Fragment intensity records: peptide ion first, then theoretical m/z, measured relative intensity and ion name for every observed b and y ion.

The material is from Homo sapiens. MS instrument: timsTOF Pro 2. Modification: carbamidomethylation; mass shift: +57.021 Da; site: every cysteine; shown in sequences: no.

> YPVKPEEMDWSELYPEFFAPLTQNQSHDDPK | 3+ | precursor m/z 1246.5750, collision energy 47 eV
360.192 31 b3
690.331 100 y12^2
872.918 46 y15^2
985.966 59 y17^2
1180.035 21 b19^2
1379.655 10 y12
1491.646 19 b12
1625.719 30 y27^2

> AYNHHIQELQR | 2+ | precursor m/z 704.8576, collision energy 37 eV
416.262 54 y3
486.210 100 b4
623.268 56 b5
673.363 34 y5
786.447 29 y6

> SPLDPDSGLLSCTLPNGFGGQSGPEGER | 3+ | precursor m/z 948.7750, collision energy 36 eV
413.203 100 b4
644.300 31 y6
694.813 40 y14^2
712.315 38 b7
731.332 43 y7
882.420 30 b9
916.412 21 y9
973.433 14 y10
995.504 56 b10
1120.502 25 y11
1274.074 48 y25^2
1388.619 26 y14

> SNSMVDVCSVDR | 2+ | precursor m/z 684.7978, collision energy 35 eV
289.114 50 b3
420.155 100 b4
476.246 38 y4
519.223 58 b5
636.277 97 y5
735.345 16 y6
850.372 75 y7
949.441 44 y8
1080.481 40 y9
1167.513 37 y10
1281.556 7 y11

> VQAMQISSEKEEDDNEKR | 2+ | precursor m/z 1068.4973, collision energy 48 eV
299.171 100 b3
303.214 78 y2
546.299 85 y4
558.270 18 b5
661.326 76 y5
671.354 27 b6
758.387 38 b7
776.353 72 y6
905.396 70 y7
1034.438 59 y8
1102.556 65 b10
1162.533 33 y9
1360.641 39 b12
1378.608 26 y11
1465.640 30 y12

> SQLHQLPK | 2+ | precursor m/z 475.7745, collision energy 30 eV
466.241 56 b4
485.308 100 y4
594.299 66 b5
622.367 58 y5
707.383 64 b6
735.451 82 y6
804.436 63 b7

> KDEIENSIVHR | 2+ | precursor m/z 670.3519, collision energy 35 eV
312.178 52 y2
373.172 44 b3
411.246 43 y3
486.256 44 b4
611.362 40 y5
615.298 32 b5
725.405 86 y6
729.341 44 b6
816.373 65 b7
854.448 100 y7
929.457 60 b8
967.532 60 y8
1028.526 31 b9
1096.575 39 y9
1165.585 15 b10
1211.601 22 y10